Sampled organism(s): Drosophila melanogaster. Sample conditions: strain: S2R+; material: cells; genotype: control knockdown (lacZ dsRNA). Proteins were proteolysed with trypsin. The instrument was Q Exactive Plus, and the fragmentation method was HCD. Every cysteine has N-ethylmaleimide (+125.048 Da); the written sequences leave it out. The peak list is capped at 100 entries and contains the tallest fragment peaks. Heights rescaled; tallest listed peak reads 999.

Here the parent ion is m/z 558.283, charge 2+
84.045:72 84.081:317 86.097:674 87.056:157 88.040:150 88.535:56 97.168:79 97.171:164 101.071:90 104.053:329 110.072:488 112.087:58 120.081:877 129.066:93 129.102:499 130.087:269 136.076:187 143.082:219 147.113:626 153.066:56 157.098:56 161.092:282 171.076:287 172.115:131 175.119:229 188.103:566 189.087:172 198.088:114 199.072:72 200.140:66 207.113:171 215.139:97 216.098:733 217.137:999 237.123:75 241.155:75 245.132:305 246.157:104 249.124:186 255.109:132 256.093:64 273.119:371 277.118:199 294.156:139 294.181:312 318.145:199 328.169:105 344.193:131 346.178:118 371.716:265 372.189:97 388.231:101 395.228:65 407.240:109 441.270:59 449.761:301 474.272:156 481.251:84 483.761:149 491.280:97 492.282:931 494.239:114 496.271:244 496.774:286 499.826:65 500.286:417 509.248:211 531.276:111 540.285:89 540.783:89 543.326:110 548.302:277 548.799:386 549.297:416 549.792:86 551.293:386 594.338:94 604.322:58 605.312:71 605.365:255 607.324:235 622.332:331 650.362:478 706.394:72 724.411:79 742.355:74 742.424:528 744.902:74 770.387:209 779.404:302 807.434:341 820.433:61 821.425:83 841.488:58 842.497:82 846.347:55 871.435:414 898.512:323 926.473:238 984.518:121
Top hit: MLTYLM[+15.9949]TAR
Confidence: high
PTMs: oxidation on M6; Explained intensity: 25%; Protein match: Cullin-associated NEDD8-dissociated protein 1 (Cand1, Q9VKY2); Protein positions: 1137-1145; Protein's organism: Drosophila melanogaster; Observed mass: 1114.551 Da; Residues the ladder does not order: M6-T7
Annotation: 86.097 [imm L/I], 104.053 [imm M], 112.087 [imm R-NH3], 136.076 [imm Y], 175.119 [y1+], 217.137 [a2+], 245.132 [b2+], 246.157 [y2+], 328.169 [b3-H2O+], 346.178 [b3+], 481.251 [a4+], 483.761 [y8-H2O++], 494.239 [y4+], 509.248 [b4+], 543.326 [y5-CH4SO+], 604.322 [b5-H2O+], 607.324 [y5+], 622.332 [b5+], 706.394 [y6-CH4SO+], 770.387 [y6+], 807.434 [y7-CH4SO+], 871.435 [y7+], 984.518 [y8+]
Apparently also in the isolation window: NTGVHLPTFK, 2+, precursor 557.31. Ions: 147.113 [y1+], 216.098 [b2+], 273.119 [b3+], 294.181 [y2+], 372.189 [b4+], 395.228 [y3+], 492.282 [y4+], 605.365 [y5+], 742.424 [y6+], 820.433 [b8+], 898.512 [y8+]